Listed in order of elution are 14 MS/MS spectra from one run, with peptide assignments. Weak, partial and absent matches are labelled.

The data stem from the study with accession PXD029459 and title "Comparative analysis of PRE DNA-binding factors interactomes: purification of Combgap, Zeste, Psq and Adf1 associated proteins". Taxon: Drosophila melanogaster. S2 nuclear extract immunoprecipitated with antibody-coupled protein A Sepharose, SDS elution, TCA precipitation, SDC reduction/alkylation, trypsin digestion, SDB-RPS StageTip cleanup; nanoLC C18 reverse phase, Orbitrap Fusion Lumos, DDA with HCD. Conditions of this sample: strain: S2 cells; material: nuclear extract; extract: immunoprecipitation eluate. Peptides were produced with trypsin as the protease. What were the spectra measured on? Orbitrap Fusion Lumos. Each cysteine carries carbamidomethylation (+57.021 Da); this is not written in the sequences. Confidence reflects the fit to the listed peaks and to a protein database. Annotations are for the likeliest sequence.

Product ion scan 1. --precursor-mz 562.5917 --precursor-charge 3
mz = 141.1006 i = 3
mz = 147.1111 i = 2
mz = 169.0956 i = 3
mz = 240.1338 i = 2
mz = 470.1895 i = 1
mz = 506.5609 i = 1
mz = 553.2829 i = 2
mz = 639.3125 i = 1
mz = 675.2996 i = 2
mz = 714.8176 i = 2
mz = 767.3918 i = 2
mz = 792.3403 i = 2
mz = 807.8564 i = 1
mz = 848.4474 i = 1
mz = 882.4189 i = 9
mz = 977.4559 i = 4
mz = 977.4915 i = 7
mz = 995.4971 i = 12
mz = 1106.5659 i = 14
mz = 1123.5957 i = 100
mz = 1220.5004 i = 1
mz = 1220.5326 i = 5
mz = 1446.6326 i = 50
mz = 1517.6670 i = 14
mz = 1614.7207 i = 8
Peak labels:
y1 +K: 147.1111
y8: 792.3403
y10 +GK: 977.4559
y13 +AGD: 1220.5326
y14++ +E: 675.2996
y15 +P: 1446.6326
y16 +A: 1517.6670
y16+++: 506.5609
y17 +P: 1614.7207
y17++: 807.8564
b2 +AP: 169.0956
b3 +A: 240.1338
y15-H2O++: 714.8176
a2: 141.1006
int. PEAGD: 470.1895
Leading candidate: APAPEAGDGKAEN(deam)GSGEK
How sure: likely

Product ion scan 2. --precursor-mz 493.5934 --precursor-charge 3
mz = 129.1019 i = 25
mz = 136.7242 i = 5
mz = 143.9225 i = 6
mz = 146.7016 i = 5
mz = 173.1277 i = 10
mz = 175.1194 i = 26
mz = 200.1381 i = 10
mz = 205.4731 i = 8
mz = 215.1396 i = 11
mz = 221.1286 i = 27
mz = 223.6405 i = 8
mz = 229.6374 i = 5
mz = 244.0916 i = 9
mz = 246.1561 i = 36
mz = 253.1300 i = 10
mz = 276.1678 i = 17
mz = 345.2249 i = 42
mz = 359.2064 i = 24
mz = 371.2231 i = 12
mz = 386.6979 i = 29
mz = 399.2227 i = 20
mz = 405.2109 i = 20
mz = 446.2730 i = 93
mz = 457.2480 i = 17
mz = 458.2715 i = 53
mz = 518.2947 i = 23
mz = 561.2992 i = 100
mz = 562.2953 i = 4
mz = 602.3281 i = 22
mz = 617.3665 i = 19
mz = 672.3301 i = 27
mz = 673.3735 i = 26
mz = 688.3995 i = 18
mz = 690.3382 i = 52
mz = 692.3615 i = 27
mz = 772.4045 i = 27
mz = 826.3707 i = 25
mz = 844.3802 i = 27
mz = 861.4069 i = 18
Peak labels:
y1 +R: 175.1194
y2 +A: 246.1561
y3 +V: 345.2249
y4 +T: 446.2730
y4++: 223.6405
y5 +D: 561.2992
y6 +E: 690.3382
y8 +GN: 861.4069
b2 +FK: 276.1678
b3 +E: 405.2109
b4 +I: 518.2947
b5 +V: 617.3665
y6-H2O: 672.3301
y8-NH3: 844.3802
int. NE: 244.0916
int. EIVG: 399.2227
Leading candidate: FKEIVGNEDTVAR selected as M+1
How sure: confident
Modified residues: none | Protein: Replication factor C subunit 2 (RfC4, P53034)

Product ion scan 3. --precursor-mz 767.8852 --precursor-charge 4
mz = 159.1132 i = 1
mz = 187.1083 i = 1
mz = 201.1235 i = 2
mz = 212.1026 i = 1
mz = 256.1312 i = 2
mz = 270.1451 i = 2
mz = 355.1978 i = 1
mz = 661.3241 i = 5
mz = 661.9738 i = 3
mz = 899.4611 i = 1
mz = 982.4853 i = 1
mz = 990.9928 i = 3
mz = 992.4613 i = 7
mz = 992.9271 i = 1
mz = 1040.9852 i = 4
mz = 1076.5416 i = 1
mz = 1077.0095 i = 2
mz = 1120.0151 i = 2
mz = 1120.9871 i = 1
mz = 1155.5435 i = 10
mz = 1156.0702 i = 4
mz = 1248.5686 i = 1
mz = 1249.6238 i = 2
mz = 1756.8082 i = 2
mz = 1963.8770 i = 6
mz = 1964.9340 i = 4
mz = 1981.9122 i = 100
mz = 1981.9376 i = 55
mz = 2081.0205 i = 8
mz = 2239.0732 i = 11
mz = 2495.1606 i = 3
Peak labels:
y14: 1756.8082
y16 +PQ: 1981.9122
y16+++: 661.3241
y17 +V: 2081.0205
y17++: 1040.9852
y19 +SA: 2239.0732
y19++: 1120.0151
y20++ +A: 1155.5435
b2 +IS: 201.1235
y16-H2O: 1963.8770
y16-NH3: 1964.9340
b3-H2O: 270.1451
int. SV-CO: 159.1132
int. SV: 187.1083
int. SAVP: 355.1978
Leading candidate: ISSVSVSVASAVPQQ(deam)QQQQHHQQHDSVK
How sure: unlikely
Also possible: ISSVSVSVASAVPQQQ(deam)QQQHHQQHDSVK, unlikely; ISSVSVSVASAVPQQQQQ(deam)QHHQQHDSVK, unlikely; ISSVSVSVASAVPQQQQQQ(deam)HHQQHDSVK, unlikely
Localization is not certain.

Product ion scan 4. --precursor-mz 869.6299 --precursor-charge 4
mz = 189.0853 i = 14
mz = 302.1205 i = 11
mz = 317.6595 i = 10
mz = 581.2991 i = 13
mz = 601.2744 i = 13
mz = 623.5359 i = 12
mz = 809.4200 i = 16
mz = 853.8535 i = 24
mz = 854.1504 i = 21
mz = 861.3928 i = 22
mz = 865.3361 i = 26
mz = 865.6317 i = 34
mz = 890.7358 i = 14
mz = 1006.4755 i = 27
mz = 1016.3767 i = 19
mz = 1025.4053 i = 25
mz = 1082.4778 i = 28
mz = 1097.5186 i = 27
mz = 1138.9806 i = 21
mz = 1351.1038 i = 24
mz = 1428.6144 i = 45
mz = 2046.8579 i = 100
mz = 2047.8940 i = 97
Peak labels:
y17: 2047.8940
b2 +ST: 189.0853
b6: 581.2991
b8 +ID: 809.4200
b13: 1428.6144
Leading candidate: STGVVHIDM(ox)DELDPERQN(deam)ESSNNDNEEKEK
How sure: unlikely
Also possible: STGVVHIDM(ox)DELDPERQNESSNNDN(deam)EEKEK, unlikely; STGVVHIDM(ox)DELDPERQNESSNN(deam)DNEEKEK, unlikely; STGVVHIDM(ox)DELDPERQNESSN(deam)NDNEEKEK, unlikely

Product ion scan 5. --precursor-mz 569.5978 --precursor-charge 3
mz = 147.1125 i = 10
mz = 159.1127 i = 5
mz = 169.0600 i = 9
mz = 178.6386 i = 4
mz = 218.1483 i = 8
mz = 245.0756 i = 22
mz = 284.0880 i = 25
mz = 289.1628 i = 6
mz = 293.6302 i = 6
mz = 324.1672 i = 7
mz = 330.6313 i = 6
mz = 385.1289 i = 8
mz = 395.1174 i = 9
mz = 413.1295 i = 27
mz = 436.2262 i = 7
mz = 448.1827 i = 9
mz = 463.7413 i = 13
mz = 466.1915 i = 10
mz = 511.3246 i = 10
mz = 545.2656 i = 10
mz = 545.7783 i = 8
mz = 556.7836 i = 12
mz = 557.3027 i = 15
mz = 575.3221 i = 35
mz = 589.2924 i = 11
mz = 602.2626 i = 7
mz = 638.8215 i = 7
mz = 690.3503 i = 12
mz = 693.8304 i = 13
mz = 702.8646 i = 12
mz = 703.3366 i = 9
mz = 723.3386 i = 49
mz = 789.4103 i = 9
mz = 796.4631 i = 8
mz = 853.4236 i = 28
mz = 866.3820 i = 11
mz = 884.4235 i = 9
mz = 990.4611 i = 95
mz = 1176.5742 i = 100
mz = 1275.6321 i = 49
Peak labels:
y1 +K: 147.1125
y2 +A: 218.1483
y5 +PM(ox)I: 575.3221
y6 +D: 690.3503
y7 +Y: 853.4236
y8 +H: 990.4611
y9++ +V: 545.2656
y10 +S: 1176.5742
y11 +V: 1275.6321
y5-CH4SO: 511.3246
y7-CH4SO: 789.4103
y12-H2O++: 693.8304
b2-H2O: 169.0600
b3-H2O: 284.0880
b4-H2O: 413.1295
int. DE: 245.0756
int. SVH: 324.1672
Leading candidate: EGDEVSVHYDPM(ox)IAK selected as M+1
How sure: probable
Modified residues: oxidation on M12 | Protein: GM14617p (Mccc1, Q9V9T5)

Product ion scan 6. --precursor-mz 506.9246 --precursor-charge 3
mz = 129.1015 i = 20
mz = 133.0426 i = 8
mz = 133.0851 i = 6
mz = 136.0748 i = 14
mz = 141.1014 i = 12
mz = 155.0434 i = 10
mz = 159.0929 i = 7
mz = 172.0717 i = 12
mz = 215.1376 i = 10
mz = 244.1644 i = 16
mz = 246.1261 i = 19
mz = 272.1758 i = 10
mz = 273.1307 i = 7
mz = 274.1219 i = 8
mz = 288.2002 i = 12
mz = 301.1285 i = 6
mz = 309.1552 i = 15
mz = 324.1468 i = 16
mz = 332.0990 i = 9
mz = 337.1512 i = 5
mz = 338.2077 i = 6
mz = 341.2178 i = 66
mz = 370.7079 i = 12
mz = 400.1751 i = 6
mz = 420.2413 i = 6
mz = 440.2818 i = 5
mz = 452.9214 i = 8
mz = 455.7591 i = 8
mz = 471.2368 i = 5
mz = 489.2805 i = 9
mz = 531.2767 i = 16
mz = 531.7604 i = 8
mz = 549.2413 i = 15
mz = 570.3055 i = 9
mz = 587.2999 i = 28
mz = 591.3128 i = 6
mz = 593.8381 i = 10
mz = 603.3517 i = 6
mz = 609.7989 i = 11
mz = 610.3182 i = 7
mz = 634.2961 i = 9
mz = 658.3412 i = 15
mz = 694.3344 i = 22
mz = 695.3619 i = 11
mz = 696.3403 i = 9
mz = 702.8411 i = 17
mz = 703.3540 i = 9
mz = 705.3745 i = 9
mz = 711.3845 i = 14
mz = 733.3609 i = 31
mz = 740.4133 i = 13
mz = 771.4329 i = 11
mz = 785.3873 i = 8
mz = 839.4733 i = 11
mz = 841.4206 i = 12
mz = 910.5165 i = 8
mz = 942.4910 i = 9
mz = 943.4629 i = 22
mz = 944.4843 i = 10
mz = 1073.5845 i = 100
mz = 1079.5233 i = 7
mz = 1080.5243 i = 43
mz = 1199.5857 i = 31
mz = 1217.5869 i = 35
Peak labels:
y2 +PK: 244.1644
y3 +P: 341.2178
y4 +V: 440.2818
y5 +Y: 603.3517
y6 +H: 740.4133
y6++: 370.7079
y7 +V: 839.4733
y7++: 420.2413
y8 +A: 910.5165
y8++: 455.7591
y9 +Y: 1073.5845
y10++ +I: 593.8381
b2 +GN: 172.0717
b3 +C: 332.0990
y1-H2O: 129.1015
b2-NH3: 155.0434
int. YAVH: 471.2368
immonium C(cam): 133.0426
immonium Y: 136.0748
Leading candidate: GNCIYAVHYVPPK selected as M+1
How sure: confident
Modified residues: only the fixed ones | Protein: Filamin-A (cher, Q9VEN1)

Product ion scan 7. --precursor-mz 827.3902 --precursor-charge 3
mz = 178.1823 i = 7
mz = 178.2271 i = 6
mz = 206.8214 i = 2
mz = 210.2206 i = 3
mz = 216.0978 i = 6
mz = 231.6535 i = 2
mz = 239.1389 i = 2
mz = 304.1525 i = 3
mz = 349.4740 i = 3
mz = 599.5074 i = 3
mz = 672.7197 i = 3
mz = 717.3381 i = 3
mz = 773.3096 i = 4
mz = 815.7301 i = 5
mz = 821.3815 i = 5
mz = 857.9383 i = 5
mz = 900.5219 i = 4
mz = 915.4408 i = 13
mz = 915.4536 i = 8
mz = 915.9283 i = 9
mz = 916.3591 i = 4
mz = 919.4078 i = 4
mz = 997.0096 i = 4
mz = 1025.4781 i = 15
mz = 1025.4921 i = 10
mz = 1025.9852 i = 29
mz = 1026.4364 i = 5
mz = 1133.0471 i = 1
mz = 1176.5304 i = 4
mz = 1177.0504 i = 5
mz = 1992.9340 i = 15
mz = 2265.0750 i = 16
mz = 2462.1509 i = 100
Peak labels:
y7: 900.5219
y14++: 857.9383
y15++ +D: 915.4536
y16 +Y: 1992.9340
y17++ +G: 1025.4921
y19 +SQ: 2265.0750
y19++: 1133.0471
b2 +QS: 216.0978
parent-H2O+++: 821.3815
Leading candidate: QSSQGYDEAEDNQKLELQ(deam)QLR
How sure: possible
Also possible: QSSQGYDEAEDNQKLELQQ(deam)LR, possible
Localization is not certain.

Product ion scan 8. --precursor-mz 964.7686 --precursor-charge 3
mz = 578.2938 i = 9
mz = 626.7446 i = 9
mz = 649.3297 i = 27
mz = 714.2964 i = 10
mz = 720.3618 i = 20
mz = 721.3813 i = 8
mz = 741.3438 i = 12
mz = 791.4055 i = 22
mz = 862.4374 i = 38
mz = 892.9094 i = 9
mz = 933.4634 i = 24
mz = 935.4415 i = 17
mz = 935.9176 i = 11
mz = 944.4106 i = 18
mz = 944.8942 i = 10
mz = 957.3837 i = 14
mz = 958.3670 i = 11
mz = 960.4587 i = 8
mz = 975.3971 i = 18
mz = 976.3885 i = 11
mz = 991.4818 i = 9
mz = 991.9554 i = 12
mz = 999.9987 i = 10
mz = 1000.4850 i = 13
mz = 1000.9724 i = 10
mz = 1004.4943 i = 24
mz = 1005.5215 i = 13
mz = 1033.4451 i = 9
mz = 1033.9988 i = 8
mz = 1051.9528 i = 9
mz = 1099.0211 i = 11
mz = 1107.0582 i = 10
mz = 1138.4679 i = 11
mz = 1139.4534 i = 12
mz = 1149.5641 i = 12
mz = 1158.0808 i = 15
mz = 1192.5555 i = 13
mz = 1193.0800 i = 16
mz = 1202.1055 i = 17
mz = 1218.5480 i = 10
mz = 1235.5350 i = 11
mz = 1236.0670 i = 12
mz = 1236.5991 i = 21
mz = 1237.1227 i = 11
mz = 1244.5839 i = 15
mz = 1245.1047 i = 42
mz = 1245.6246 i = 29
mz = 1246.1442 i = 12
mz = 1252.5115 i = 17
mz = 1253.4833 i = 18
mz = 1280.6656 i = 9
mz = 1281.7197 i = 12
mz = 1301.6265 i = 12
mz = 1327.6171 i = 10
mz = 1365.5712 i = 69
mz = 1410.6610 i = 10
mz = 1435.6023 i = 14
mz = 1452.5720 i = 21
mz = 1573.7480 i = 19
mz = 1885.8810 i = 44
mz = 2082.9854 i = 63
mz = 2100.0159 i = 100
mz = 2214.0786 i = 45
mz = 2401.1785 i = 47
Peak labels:
y6: 578.2938
y7 +A: 649.3297
y8 +A: 720.3618
y9 +A: 791.4055
y10 +A: 862.4374
y11 +A: 933.4634
y12 +A: 1004.4943
b7: 741.3438
Leading candidate: SANPEELN(deam)GGDLESSSNNAAAAAAASASASR selected as M+1
How sure: likely
Also possible: SANPEELNGGDLESSSN(deam)NAAAAAAASASASR selected as M+1, unlikely; SANPEELNGGDLESSSNN(deam)AAAAAAASASASR selected as M+1, unlikely

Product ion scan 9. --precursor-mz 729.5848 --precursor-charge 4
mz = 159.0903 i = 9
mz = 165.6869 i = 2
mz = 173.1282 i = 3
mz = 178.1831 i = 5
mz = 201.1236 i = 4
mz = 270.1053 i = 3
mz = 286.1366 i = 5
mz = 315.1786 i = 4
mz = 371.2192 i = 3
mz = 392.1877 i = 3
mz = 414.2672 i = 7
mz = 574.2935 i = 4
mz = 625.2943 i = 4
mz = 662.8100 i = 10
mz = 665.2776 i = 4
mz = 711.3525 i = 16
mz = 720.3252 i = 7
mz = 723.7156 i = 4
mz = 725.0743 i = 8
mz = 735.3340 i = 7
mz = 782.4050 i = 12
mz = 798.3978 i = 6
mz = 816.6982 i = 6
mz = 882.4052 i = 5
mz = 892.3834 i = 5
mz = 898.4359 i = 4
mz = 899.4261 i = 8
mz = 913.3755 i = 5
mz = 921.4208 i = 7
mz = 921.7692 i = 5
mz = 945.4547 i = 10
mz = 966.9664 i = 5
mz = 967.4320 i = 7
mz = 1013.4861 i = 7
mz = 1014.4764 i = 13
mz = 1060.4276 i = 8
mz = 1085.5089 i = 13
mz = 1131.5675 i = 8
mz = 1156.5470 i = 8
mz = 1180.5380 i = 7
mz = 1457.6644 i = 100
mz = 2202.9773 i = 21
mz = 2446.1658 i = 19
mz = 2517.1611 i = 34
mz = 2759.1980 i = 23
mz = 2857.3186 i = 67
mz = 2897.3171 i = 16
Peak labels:
y4: 414.2672
y5 +C: 574.2935
y6 +H: 711.3525
y7 +A: 782.4050
y8 +Y: 945.4547
y19: 2202.9773
y22 +SGV: 2446.1658
y23 +A: 2517.1611
y25+++ +GA: 882.4052
y27 +PN(deam): 2857.3186
b3 +GPN(deam): 270.1053
b19++: 892.3834
parent-NH3++++: 725.0743
immonium W: 159.0903
Leading candidate: GPN(deam)GAASGVAAQHSQCFAAWYAHCPGLK selected as M+1
How sure: likely
Also possible: GPNGAASGVAAQHSQ(deam)CFAAWYAHCPGLK selected as M+1, unlikely
Protein: Pyruvate dehydrogenase E1 component subunit beta, mitochondrial (Pdhb, Q7K5K3)

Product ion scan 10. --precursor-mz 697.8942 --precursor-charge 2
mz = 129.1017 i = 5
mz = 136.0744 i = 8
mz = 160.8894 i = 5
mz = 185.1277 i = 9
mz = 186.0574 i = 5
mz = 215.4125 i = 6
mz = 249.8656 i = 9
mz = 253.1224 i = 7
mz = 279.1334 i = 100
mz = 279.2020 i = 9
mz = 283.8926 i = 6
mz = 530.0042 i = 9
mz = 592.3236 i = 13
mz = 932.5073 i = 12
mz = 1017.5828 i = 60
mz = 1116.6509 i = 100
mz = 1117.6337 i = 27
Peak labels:
y2 +PY: 279.1334
b2 +LA: 185.1277
b11: 1017.5828
b12 +V: 1116.6509
immonium Y: 136.0744
Leading candidate: LAVGAIGHLANVPY
How sure: possible

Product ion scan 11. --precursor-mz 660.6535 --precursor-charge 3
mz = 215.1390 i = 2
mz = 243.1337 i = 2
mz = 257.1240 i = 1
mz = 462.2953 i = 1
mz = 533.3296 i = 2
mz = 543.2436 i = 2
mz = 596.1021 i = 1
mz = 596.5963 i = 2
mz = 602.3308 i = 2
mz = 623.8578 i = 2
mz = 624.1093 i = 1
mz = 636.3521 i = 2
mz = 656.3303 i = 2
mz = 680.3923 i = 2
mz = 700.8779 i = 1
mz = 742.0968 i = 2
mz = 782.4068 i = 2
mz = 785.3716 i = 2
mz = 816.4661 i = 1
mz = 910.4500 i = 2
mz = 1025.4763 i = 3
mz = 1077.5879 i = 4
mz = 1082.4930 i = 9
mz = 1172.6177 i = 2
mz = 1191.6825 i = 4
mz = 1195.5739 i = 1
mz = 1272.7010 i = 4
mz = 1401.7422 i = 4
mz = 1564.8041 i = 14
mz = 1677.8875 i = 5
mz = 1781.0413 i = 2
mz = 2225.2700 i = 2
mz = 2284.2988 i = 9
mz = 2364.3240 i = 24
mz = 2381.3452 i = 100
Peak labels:
y4: 462.2953
y5 +A: 533.3296
y6 +F: 680.3923
y8 +DD: 910.4500
y9 +D: 1025.4763
y10 +G: 1082.4930
y11 +L: 1195.5739
b5: 543.2436
b6 +L: 656.3303
b7 +E: 785.3716
Leading candidate: AEQDVLELGDDDFATTLK
How sure: probable
Modified residues: none | Protein: Protein disulfide-isomerase (ERp60, Q3YMU0) | Cleavage: one end was not made by the enzyme

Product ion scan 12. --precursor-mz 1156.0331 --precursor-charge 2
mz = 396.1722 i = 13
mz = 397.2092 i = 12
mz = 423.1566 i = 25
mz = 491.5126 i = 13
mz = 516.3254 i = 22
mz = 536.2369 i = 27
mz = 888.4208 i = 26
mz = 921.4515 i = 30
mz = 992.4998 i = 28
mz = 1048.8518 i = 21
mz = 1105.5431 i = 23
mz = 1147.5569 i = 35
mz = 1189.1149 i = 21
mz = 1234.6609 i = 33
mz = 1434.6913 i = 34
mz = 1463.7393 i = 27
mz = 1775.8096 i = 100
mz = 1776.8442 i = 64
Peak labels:
y8: 921.4515
y9 +A: 992.4998
y13: 1434.6913
y16 +PED: 1775.8096
y16++: 888.4208
b5: 536.2369
Leading candidate: LSGYDPEDAEELAEFEALNAK
How sure: possible

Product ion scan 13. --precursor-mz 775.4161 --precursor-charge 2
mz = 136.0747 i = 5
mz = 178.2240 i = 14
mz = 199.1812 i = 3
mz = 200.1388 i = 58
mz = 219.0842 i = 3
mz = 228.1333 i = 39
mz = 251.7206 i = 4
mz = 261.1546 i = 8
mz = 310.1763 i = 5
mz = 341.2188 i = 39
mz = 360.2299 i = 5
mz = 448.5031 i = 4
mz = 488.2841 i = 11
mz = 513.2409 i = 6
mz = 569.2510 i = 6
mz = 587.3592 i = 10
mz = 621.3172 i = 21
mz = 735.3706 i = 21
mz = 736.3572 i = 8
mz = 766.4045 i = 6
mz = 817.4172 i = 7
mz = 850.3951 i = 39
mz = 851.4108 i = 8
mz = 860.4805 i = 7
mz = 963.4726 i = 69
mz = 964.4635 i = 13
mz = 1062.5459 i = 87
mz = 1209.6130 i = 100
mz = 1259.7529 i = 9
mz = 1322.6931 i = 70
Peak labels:
y2 +YK: 310.1763
y5 +PDV: 621.3172
y6 +N: 735.3706
y7 +N(deam): 850.3951
y8 +I: 963.4726
y9 +V: 1062.5459
y10 +F: 1209.6130
y11 +L: 1322.6931
b2 +NI: 228.1333
b3 +L: 341.2188
b4 +F: 488.2841
b5 +V: 587.3592
a2: 200.1388
parent-H2O++: 766.4045
int. LFV: 360.2299
immonium Y: 136.0747
Leading candidate: NILFVIN(deam)NPDVYK
How sure: probable
Also possible: NILFVINN(deam)PDVYK, unlikely
Localization is not certain.
Modified residues: deamidation on N7 | Protein: Nascent polypeptide-associated complex subunit alpha (Nacalpha, Q94518)

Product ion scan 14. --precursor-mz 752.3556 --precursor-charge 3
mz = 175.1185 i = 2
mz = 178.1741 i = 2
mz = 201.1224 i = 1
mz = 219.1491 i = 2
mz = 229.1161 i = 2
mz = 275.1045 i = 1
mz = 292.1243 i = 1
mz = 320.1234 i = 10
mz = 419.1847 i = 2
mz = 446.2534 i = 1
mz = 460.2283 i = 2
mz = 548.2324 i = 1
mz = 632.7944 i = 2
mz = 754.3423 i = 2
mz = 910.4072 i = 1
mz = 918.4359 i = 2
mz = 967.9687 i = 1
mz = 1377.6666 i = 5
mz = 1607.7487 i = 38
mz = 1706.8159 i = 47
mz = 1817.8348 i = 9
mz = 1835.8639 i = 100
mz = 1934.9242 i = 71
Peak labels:
y1 +R: 175.1185
y3 +RD: 446.2534
y7++: 460.2283
y10++ +MVD: 632.7944
y11 +L: 1377.6666
y13 +TE: 1607.7487
y14 +V: 1706.8159
y15 +E: 1835.8639
y15++: 918.4359
y16 +V: 1934.9242
y16++: 967.9687
b3 +DGF: 320.1234
b5 +VE: 548.2324
y15-H2O: 1817.8348
a3: 292.1243
int. VT: 201.1224
int. VE: 229.1161
Leading candidate: DGFVEVTELMVDMNLDRDR selected as M+1
How sure: confident
Modified residues: none | Protein: Glucosidase 2 subunit beta (GCS2beta, Q9VJD1)